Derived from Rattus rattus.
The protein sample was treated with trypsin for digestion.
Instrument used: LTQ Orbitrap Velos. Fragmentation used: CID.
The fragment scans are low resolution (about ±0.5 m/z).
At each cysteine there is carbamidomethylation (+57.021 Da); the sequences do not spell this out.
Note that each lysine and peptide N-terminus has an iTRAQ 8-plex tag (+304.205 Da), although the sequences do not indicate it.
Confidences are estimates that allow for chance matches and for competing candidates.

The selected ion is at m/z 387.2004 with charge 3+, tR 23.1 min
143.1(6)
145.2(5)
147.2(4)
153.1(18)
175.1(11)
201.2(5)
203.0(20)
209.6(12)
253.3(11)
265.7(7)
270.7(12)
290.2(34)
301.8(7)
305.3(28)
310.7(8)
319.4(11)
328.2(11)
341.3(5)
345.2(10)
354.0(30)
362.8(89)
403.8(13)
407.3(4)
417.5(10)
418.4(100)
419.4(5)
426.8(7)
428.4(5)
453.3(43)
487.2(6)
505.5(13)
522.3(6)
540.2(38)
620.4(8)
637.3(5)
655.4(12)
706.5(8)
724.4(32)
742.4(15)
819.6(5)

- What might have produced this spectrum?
  LSDSYDR (0.99)

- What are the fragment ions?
  175.1 (y1), 253.3 (b2^2+), 270.7 (y4^2+), 290.2 (y2), 310.7 (b3^2+), 319.4 (y5-H2O^2+), 328.2 (y5^2+), 345.2 (b4-H2O^2+), 362.8 (y6-H2O^2+), 418.4 (b1), 419.4 (b1 13C), 426.8 (b5-H2O^2+), 453.3 (y3), 505.5 (b2), 522.3 (y4-H2O), 540.2 (y4), 620.4 (b3), 637.3 (y5-H2O), 655.4 (y5), 742.4 (y6)

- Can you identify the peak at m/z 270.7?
  Ion: y4^2+. m/z: 270.7. Corresponds to the last 4 residues (SYDR), charge 2+.

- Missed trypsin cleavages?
  There are none.